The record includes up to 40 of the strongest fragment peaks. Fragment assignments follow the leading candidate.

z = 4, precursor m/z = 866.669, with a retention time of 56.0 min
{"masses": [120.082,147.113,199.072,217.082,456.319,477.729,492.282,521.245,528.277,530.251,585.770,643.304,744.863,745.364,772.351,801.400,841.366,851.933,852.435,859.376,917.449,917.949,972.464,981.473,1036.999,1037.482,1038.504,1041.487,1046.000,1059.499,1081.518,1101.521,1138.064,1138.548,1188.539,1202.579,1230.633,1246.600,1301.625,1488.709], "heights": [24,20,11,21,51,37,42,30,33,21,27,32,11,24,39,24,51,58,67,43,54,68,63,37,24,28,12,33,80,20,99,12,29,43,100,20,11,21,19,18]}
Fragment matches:
  147.11 y1
  199.07 int(ES-H2O)
  217.08 int(ES)
  456.32 y4
  744.86 y13++
  801.40 y14++
  851.93 y15++
  852.44 y15++ iso1
  917.45 y16++
  917.95 y16++ iso1
  981.47 y17++
  1037.00 y18-H2O++
  1037.48 y18-NH3++
  1046.00 y18++
  1081.52 y19++
  1138.06 y20++
  1202.58 y21++
  1230.63 y11
  1488.71 y13
Candidates: {"[Acetyl]-GSQTIDESLSELAEQMTIEENSSKDNEPIVK": "90%"}
Modifications: acetylation on the N-terminus
Theoretical neutral mass: 3462.6196 Da
Matched intensity: 50%
Backbone bonds with an ion: 12 of 30
From protein: Cyclin-dependent kinase 17 (CDK17, Q00537)
Residues: 14-44
Neutral mass: 3462.647 Da

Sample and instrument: Species sampled: Homo sapiens. The peptides result from digestion with trypsin. Tandem mass spectra were obtained by HCD.